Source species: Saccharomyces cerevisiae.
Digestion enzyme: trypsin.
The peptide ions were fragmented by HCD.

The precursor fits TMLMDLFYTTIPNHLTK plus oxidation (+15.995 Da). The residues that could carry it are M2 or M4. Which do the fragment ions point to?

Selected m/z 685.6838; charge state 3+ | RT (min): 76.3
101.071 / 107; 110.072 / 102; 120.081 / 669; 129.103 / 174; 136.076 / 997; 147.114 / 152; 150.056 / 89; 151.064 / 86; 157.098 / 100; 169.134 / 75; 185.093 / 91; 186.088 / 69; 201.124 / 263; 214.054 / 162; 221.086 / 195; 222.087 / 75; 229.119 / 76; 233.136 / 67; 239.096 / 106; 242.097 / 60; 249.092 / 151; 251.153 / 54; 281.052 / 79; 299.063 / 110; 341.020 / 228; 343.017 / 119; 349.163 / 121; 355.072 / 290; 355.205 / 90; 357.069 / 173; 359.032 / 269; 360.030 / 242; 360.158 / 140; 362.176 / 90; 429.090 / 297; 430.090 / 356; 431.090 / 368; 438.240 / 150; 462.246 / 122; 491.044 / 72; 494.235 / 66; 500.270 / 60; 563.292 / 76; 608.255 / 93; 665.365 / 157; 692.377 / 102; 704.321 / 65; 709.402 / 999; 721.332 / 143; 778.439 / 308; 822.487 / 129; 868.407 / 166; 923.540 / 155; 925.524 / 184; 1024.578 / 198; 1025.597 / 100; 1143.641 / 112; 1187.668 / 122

Answer: M2 (TM(ox)LMDLFYTTIPNHLTK). Take b2 at 249.092 and b3 at 362.176: this evidence fits M2 and not M4.

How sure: 99%
Assignments: {"immonium H": 110.072, "immonium F": 120.081, "y1-H2O": 129.103, "immonium Y": 136.076, "y1": 147.114, "b2-CH4SO": 185.093, "b2": 249.092, "int PNH": 349.163, "y6(2+)": 355.205, "int LMD": 360.158, "b3": 362.176, "int IPNH": 462.246, "b5": 608.255, "y6-NH3": 692.377, "y6": 709.402, "b6": 721.332, "y7": 822.487, "b7": 868.407, "y8": 923.540, "y9": 1024.578}